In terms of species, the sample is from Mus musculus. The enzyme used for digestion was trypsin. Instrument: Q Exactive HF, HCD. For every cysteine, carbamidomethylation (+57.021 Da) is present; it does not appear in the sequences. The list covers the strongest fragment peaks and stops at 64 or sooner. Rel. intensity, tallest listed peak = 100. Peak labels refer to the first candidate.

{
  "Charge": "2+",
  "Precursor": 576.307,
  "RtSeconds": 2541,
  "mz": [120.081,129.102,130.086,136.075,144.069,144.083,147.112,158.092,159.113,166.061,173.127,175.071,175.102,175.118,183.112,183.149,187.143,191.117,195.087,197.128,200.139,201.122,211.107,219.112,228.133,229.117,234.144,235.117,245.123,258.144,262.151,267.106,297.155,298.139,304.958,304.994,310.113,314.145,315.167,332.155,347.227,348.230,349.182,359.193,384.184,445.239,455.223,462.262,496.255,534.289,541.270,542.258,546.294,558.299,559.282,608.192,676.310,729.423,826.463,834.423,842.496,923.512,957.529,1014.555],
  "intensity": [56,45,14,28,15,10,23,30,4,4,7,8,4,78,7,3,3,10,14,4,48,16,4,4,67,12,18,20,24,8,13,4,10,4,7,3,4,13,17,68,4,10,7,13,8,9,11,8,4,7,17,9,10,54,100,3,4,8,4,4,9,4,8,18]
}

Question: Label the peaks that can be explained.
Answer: 175.118 y1 +R; 729.423 y7; 842.496 y8 +L; 957.529 y9 +D; 1014.555 y10 +G; 195.087 b2 +HG; 310.113 b3 +D; 384.184 b8^2; 158.092 y1-17

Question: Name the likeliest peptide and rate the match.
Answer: HGDLSSLGPLR
Confidence in the match: high

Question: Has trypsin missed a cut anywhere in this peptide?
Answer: Count: 0.

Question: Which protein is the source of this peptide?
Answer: DNA-dependent protein kinase catalytic subunit (Prkdc, P97313), residues 3149 to 3159.

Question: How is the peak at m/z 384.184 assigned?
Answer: The annotation at m/z 384.184 is b8^2, which stands for the first 8 residues (HGDLSSLG), charge 2+.